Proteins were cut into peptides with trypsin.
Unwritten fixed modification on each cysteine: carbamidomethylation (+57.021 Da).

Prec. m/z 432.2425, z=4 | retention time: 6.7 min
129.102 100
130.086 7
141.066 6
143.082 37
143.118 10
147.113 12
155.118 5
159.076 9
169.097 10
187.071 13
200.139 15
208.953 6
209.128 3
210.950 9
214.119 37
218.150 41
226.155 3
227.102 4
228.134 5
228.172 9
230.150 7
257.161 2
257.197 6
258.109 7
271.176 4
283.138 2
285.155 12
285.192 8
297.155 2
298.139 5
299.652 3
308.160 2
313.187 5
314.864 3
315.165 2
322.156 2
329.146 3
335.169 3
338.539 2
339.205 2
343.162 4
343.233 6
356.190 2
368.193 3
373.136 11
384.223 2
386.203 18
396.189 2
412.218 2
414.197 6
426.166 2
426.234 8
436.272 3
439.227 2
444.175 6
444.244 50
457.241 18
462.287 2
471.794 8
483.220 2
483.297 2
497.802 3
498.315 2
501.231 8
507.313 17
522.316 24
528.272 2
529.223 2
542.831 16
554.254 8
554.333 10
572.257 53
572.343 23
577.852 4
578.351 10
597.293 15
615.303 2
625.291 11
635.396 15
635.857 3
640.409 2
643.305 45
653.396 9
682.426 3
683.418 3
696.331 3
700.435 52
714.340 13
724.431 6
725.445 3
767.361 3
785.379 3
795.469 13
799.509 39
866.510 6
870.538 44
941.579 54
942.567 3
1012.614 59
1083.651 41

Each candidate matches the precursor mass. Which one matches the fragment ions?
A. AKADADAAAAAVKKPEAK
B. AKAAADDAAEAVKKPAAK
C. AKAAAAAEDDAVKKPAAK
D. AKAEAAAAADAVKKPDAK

Answer: A (AKADADAAAAAVKKPEAK).

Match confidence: 0.99
Labelled peaks: 147.113 = y1; 218.150 = y2; 444.244 = y4; 572.343 = y5; 700.435 = y6; 799.509 = y7; 870.538 = y8; 941.579 = y9; 1012.614 = y10; 1083.651 = y11; 577.852 = y12²⁺; 200.139 = b2; 271.176 = b3; 386.203 = b4; 457.241 = b5; 643.305 = b7; 322.156 = b7²⁺; 714.340 = b8; 785.379 = b9; 129.102 = y1-H2O; 130.086 = y1-NH3; 426.234 = y4-H2O; 554.333 = y5-H2O; 682.426 = y6-H2O; 462.287 = y9-H2O²⁺; 497.802 = y10-H2O²⁺; 368.193 = b4-H2O; 439.227 = b5-H2O; 554.254 = b6-H2O; 625.291 = b7-H2O; 696.331 = b8-H2O; 767.361 = b9-H2O; 143.082 = AA internal; 159.076 = AD-CO internal; 187.071 = AD internal; 214.119 = AAA internal; 226.155 = KP internal; 227.102 = PE internal; 228.172 = VK internal; 257.197 = KK internal; 258.109 = ADA internal; 285.155 = AAAA internal; 298.139 = PEA internal; 313.187 = AAAV internal; 315.165 = KAD internal; 329.146 = ADAA internal; 373.136 = ADAD internal